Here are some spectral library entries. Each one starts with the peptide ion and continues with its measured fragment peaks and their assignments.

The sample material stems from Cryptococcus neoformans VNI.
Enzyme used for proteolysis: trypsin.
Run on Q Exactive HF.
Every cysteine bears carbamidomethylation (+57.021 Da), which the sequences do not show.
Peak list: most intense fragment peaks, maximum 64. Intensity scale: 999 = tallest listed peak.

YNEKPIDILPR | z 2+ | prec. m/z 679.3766
56.050 59
70.066 256 imm. P
72.081 215
84.081 139 imm. K-NH3
86.097 619 imm. L/I
102.055 78 imm. E
104.053 53
110.072 97
116.071 50
120.081 66
129.102 732
136.076 451 imm. Y
147.113 88
157.134 99
171.113 56
175.119 121 y1
181.109 75
183.149 381 internal PI-CO
185.128 147
199.180 116 internal IL-CO
201.123 157 internal ID-CO
209.103 369
211.144 555 internal PI
216.098 140 internal NE-CO
227.175 138 internal IL
229.118 99 internal ID
230.113 157
233.092 65
240.134 883 internal EK-H2O
244.092 174 internal NE
244.165 71
250.119 71 a2
255.144 72 y2-NH3
258.144 432 internal EK
261.087 197 b2-NH3
272.172 347 y2
278.113 812 b2
278.129 54
300.156 88
303.214 80
324.228 103 internal ILP
329.181 60
337.151 131
337.187 69
355.160 53
372.188 95 internal NEK
379.161 66 a3
385.255 197 y3
389.144 51 b3-H2O
390.129 184 b3-NH3
407.155 999 b3
476.303 146 y8 2+
498.339 652 y4
498.376 56
500.214 174
518.224 114 b4-NH3
535.250 185 b4
597.845 123 y10 2+
613.365 62 y5
670.864 79 prec-NH3 2+
714.600 57
726.451 49 y6
823.501 969 y7
860.416 95 b7
Confidence in the match: near certain

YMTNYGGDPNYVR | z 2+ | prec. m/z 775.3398
74.061 63 imm. T
104.053 38 imm. M
136.075 381 imm. Y
171.076 26
175.119 247 y1
188.103 46 internal TN-CO
198.087 39 internal TN-H2O
199.071 22
213.999 57
214.013 97
214.021 39
216.097 393 internal TN
219.112 348
233.094 59 internal MT
250.118 50 internal NY-CO
267.115 999 a2
274.187 169 y2
278.113 42 internal NY
295.110 642 b2
334.138 22
347.138 41 internal MTN
352.132 25
378.148 61 b3-H2O
379.160 146 internal TNY
385.156 27
393.139 40 internal YGGD
396.158 265 b3
413.152 30
417.176 34
419.156 24
437.251 56 y3
441.176 42
447.168 22
458.170 26
465.179 68
475.163 24
482.205 51 a4
492.190 104 b4-H2O
493.171 73 b4-NH3
510.201 147 b4
520.742 44 y9 2+
542.223 52
551.292 21 y4
573.191 23
591.203 31
608.229 50
619.281 39 y11-H2O 2+
619.778 40 y11-NH3 2+
627.260 21
628.235 78
628.295 66
628.788 49
645.269 106 a5
648.345 828 y5
655.252 55 b5-H2O
656.238 55 b5-NH3
673.262 160 b5
713.258 29 b6-NH3
763.372 45 y6
766.335 33 prec-H2O 2+
766.829 83 prec-NH3 2+
820.392 89 y7
877.413 278 y8
1040.476 22 y9
Confidence in the match: near certain

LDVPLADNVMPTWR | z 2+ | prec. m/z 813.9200
58.683 26
70.066 152 imm. P
72.081 938 imm. V
81.659 28
86.097 90 imm. L/I
104.842 25
163.748 29
172.992 26
175.119 140 y1
183.149 268 internal PL-CO
197.128 43 internal VP
201.123 36 a2
211.144 307 internal PL
229.118 401 b2
242.014 25
257.399 27
282.181 180 internal PLA
300.190 67 a3
311.763 31
312.155 30 internal DVP
326.173 29
328.186 187 b3
340.149 47
351.200 30
357.083 27
361.198 72 y2
397.207 233 internal PLAD
397.239 48
416.613 30
425.238 129 b4
439.253 38
462.246 45 y3
464.286 61
486.097 33
494.223 83
496.275 69
510.290 55
510.328 48 a5
511.250 70 internal PLADN
538.323 72 b5
545.604 34
559.298 999 y4
564.619 29
581.362 38 a6
582.318 30
593.294 57 y10-NH3 2+
603.382 27
604.539 26
609.358 87 b6
610.317 114 internal PLADNV
627.945 26
650.328 878 y11 2+
650.389 56
690.339 379 y5
691.076 31
699.861 99 y12 2+
711.955 58
714.544 29
727.354 32
741.357 61
891.843 27
903.445 48 y7
1089.528 29
1172.095 28
Confidence in the match: near certain